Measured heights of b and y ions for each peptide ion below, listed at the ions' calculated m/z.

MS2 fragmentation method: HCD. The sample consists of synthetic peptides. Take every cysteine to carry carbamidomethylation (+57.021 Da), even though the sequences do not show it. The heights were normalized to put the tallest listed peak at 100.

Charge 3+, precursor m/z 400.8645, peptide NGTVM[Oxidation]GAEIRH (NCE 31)
<pre>
pic 156.08 intensité 100 <y1>
pic 172.07 intensité 13 <b2>
pic 213.13 intensité 18 <y3^2>
pic 273.12 intensité 6 <b3>
pic 277.66 intensité 4 <y4^2>
pic 312.18 intensité 18 <y2>
pic 313.17 intensité 12 <y5^2>
pic 341.69 intensité 39 <y6^2>
pic 415.20 intensité 78 <y7^2>
pic 425.26 intensité 43 <y3>
pic 464.74 intensité 24 <y8^2>
pic 543.77 intensité 4 <y10^2>
pic 554.30 intensité 61 <y4>
pic 625.34 intensité 15 <y5>
pic 682.36 intensité 73 <y6>
pic 829.40 intensité 19 <y7>
</pre>

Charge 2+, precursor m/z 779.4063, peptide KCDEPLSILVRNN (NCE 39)
<pre>
pic 133.06 intensité 5 <y1>
pic 247.10 intensité 6 <y2>
pic 289.13 intensité 28 <b2>
pic 403.20 intensité 16 <y3>
pic 404.16 intensité 21 <b3>
pic 502.27 intensité 16 <y4>
pic 533.20 intensité 10 <b4>
pic 615.36 intensité 27 <y5>
pic 630.26 intensité 2 <b5>
pic 715.36 intensité 4 <y12^2>
pic 728.44 intensité 15 <y6>
pic 743.34 intensité 3 <b6>
pic 815.47 intensité 34 <y7>
pic 830.37 intensité 4 <b7>
pic 928.56 intensité 17 <y8>
pic 943.46 intensité 3 <b8>
pic 1025.61 intensité 100 <y9>
pic 1154.65 intensité 23 <y10>
pic 1269.68 intensité 21 <y11>
pic 1429.71 intensité 8 <y12>
</pre>

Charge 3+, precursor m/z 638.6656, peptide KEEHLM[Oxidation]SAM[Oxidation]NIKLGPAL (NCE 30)
<pre>
pic 132.10 intensité 90 <y1>
pic 203.14 intensité 9 <y2>
pic 258.14 intensité 4 <b2>
pic 262.63 intensité 2 <b4^2>
pic 300.19 intensité 38 <y3>
pic 319.17 intensité 12 <b5^2>
pic 357.21 intensité 33 <y4>
pic 387.19 intensité 8 <b3>
pic 392.69 intensité 47 <b6^2>
pic 413.26 intensité 2 <y8^2>
pic 436.20 intensité 35 <b7^2>
pic 470.30 intensité 21 <y5>
pic 471.72 intensité 64 <b8^2>
pic 486.78 intensité 11 <y9^2>
pic 522.30 intensité 3 <y10^2>
pic 524.25 intensité 45 <b4>
pic 545.24 intensité 43 <b9^2>
pic 598.39 intensité 95 <y6>
pic 602.26 intensité 57 <b10^2>
pic 637.33 intensité 40 <b5>
pic 639.33 intensité 100 <y12^2>
pic 658.80 intensité 37 <b11^2>
pic 695.88 intensité 4 <y13^2>
pic 711.48 intensité 35 <y7>
pic 722.85 intensité 4 <b12^2>
pic 764.40 intensité 6 <y14^2>
pic 779.39 intensité 13 <b13^2>
pic 784.37 intensité 17 <b6>
pic 807.90 intensité 22 <b14^2>
pic 825.52 intensité 54 <y8>
pic 828.93 intensité 5 <y15^2>
pic 871.40 intensité 12 <b7>
pic 891.95 intensité 32 <b16^2>
pic 893.45 intensité 8 <y16^2>
pic 942.43 intensité 16 <b8>
pic 972.55 intensité 30 <y9>
pic 1043.59 intensité 5 <y10>
pic 1089.47 intensité 4 <b9>
pic 1130.62 intensité 8 <y11>
pic 1203.51 intensité 5 <b10>
pic 1316.60 intensité 7 <b11>
</pre>

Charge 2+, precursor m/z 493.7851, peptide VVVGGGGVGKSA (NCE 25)
<pre>
pic 177.09 intensité 8 <y2>
pic 199.14 intensité 100 <b2>
pic 259.65 intensité 1 <y6^2>
pic 288.16 intensité 1 <y7^2>
pic 298.21 intensité 14 <b3>
pic 305.18 intensité 2 <y3>
pic 316.67 intensité 1 <y8^2>
pic 345.18 intensité 1 <y9^2>
pic 355.23 intensité 4 <b4>
pic 362.20 intensité 9 <y4>
pic 394.72 intensité 46 <y10^2>
pic 405.75 intensité 1 <b10^2>
pic 412.26 intensité 1 <b5>
pic 444.25 intensité 4 <y11^2>
pic 449.26 intensité 2 <b11^2>
pic 461.27 intensité 2 <y5>
pic 469.28 intensité 1 <b6>
pic 518.29 intensité 3 <y6>
pic 526.30 intensité 2 <b7>
pic 575.31 intensité 4 <y7>
pic 625.37 intensité 2 <b8>
pic 632.34 intensité 11 <y8>
pic 682.39 intensité 1 <b9>
pic 689.36 intensité 39 <y9>
pic 788.43 intensité 62 <y10>
pic 810.48 intensité 2 <b10>
pic 887.49 intensité 3 <y11>
pic 897.52 intensité 1 <b11>
</pre>

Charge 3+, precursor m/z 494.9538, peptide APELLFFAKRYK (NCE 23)
<pre>
pic 147.11 intensité 1 <y1>
pic 169.10 intensité 24 <b2>
pic 297.69 intensité 1 <y4^2>
pic 298.14 intensité 8 <b3>
pic 310.18 intensité 1 <y2>
pic 333.21 intensité 1 <y5^2>
pic 406.74 intensité 3 <y6^2>
pic 411.22 intensité 3 <b4>
pic 466.28 intensité 2 <y3>
pic 480.28 intensité 10 <y7^2>
pic 524.31 intensité 2 <b5>
pic 536.82 intensité 18 <y8^2>
pic 593.36 intensité 27 <y9^2>
pic 594.37 intensité 4 <y4>
pic 657.88 intensité 100 <y10^2>
pic 665.41 intensité 2 <y5>
pic 668.87 intensité 1 <b11^2>
pic 671.38 intensité 1 <b6>
pic 706.41 intensité 47 <y11^2>
pic 812.48 intensité 1 <y6>
pic 818.44 intensité 1 <b7>
pic 959.55 intensité 1 <y7>
</pre>

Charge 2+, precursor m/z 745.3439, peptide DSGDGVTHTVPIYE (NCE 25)
<pre>
pic 148.06 intensité 17 <y1>
pic 203.07 intensité 2 <b2>
pic 260.09 intensité 1 <b3>
pic 311.12 intensité 100 <y2>
pic 375.11 intensité 2 <b4>
pic 424.21 intensité 2 <y3>
pic 432.14 intensité 1 <b5>
pic 435.68 intensité 1 <b9^2>
pic 485.22 intensité 3 <b10^2>
pic 521.26 intensité 66 <y4>
pic 531.20 intensité 2 <b6>
pic 533.74 intensité 21 <b11^2>
pic 590.29 intensité 6 <b12^2>
pic 620.33 intensité 1 <y5>
pic 632.25 intensité 1 <b7>
pic 644.31 intensité 1 <y12^2>
pic 671.82 intensité 7 <b13^2>
pic 769.31 intensité 2 <b8>
pic 858.44 intensité 1 <y7>
pic 870.36 intensité 8 <b9>
pic 959.48 intensité 3 <y8>
pic 969.43 intensité 59 <b10>
pic 1058.55 intensité 1 <y9>
pic 1066.48 intensité 3 <b11>
pic 1115.57 intensité 2 <y10>
pic 1179.56 intensité 56 <b12>
pic 1230.60 intensité 1 <y11>
pic 1287.62 intensité 1 <y12>
pic 1342.63 intensité 5 <b13>
</pre>

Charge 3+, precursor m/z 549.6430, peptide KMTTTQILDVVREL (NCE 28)
<pre>
pic 132.10 intensité 18 <y1>
pic 260.14 intensité 4 <b2>
pic 308.19 intensité 4 <y5^2>
pic 346.18 intensité 8 <b6^2>
pic 402.72 intensité 9 <b7^2>
pic 417.25 intensité 9 <y3>
pic 422.25 intensité 7 <y7^2>
pic 459.26 intensité 5 <b8^2>
pic 462.24 intensité 2 <b4>
pic 516.31 intensité 31 <y4>
pic 563.29 intensité 6 <b5>
pic 615.38 intensité 23 <y5>
pic 691.34 intensité 50 <b6>
pic 730.41 intensité 100 <y6>
pic 804.43 intensité 47 <b7>
pic 843.49 intensité 35 <y7>
pic 956.58 intensité 4 <y8>
pic 1032.54 intensité 10 <b9>
</pre>

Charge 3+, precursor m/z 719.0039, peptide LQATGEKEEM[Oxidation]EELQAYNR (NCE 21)
<pre>
pic 175.12 intensité 2 <y1>
pic 242.15 intensité 49 <b2>
pic 289.16 intensité 4 <y2>
pic 313.19 intensité 12 <b3>
pic 326.16 intensité 3 <y5^2>
pic 382.71 intensité 3 <y6^2>
pic 414.23 intensité 3 <b4>
pic 452.23 intensité 10 <y3>
pic 471.26 intensité 1 <b5>
pic 493.74 intensité 1 <b9^2>
pic 511.75 intensité 1 <y8^2>
pic 523.26 intensité 15 <y4>
pic 567.26 intensité 3 <b10^2>
pic 585.27 intensité 2 <y9^2>
pic 600.30 intensité 1 <b6>
pic 631.78 intensité 4 <b11^2>
pic 649.79 intensité 1 <y10^2>
pic 651.32 intensité 20 <y5>
pic 696.30 intensité 22 <b12^2>
pic 752.85 intensité 13 <b13^2>
pic 764.40 intensité 11 <y6>
pic 778.36 intensité 3 <y12^2>
pic 816.87 intensité 8 <b14^2>
pic 842.88 intensité 2 <y13^2>
pic 852.39 intensité 7 <b15^2>
pic 857.44 intensité 1 <b8>
pic 871.39 intensité 12 <y14^2>
pic 893.45 intensité 4 <y7>
pic 921.91 intensité 24 <y15^2>
pic 933.92 intensité 1 <b16^2>
pic 957.43 intensité 100 <y16^2>
pic 986.48 intensité 1 <b9>
pic 990.95 intensité 1 <b17^2>
pic 1021.46 intensité 3 <y17^2>
pic 1022.49 intensité 4 <y8>
pic 1133.51 intensité 1 <b10>
pic 1169.53 intensité 1 <y9>
pic 1262.56 intensité 1 <b11>
pic 1391.60 intensité 2 <b12>
pic 1504.68 intensité 1 <b13>
pic 1741.77 intensité 1 <y14>
</pre>

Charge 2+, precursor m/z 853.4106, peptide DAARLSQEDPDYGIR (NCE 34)
<pre>
pic 175.12 intensité 27 <y1>
pic 187.07 intensité 6 <b2>
pic 258.11 intensité 3 <b3>
pic 345.22 intensité 4 <y3>
pic 414.21 intensité 7 <b4>
pic 508.29 intensité 87 <y4>
pic 614.33 intensité 1 <b6>
pic 709.81 intensité 1 <b13^2>
pic 720.37 intensité 100 <y6>
pic 742.38 intensité 2 <b7>
pic 760.38 intensité 1 <y13^2>
pic 795.90 intensité 27 <y14^2>
pic 835.39 intensité 7 <y7>
pic 871.43 intensité 15 <b8>
pic 964.44 intensité 2 <y8>
pic 986.45 intensité 77 <b9>
pic 1083.51 intensité 4 <b10>
pic 1092.50 intensité 1 <y9>
pic 1179.53 intensité 5 <y10>
pic 1198.53 intensité 20 <b11>
pic 1292.61 intensité 2 <y11>
pic 1418.62 intensité 1 <b13>
</pre>

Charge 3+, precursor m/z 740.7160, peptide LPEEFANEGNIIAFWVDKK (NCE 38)
<pre>
pic 147.11 intensité 35 <y1>
pic 211.14 intensité 29 <b2>
pic 275.21 intensité 71 <y2>
pic 340.19 intensité 13 <b3>
pic 390.23 intensité 49 <y3>
pic 411.73 intensité 7 <y6^2>
pic 447.25 intensité 12 <y7^2>
pic 469.23 intensité 18 <b4>
pic 489.30 intensité 39 <y4>
pic 616.30 intensité 25 <b5>
pic 675.38 intensité 53 <y5>
pic 687.33 intensité 27 <b6>
pic 801.38 intensité 32 <b7>
pic 822.45 intensité 45 <y6>
pic 893.49 intensité 100 <y7>
pic 930.42 intensité 11 <b8>
pic 1006.57 intensité 49 <y8>
pic 1101.48 intensité 40 <b10>
pic 1119.66 intensité 10 <y9>
pic 1214.57 intensité 14 <b11>
</pre>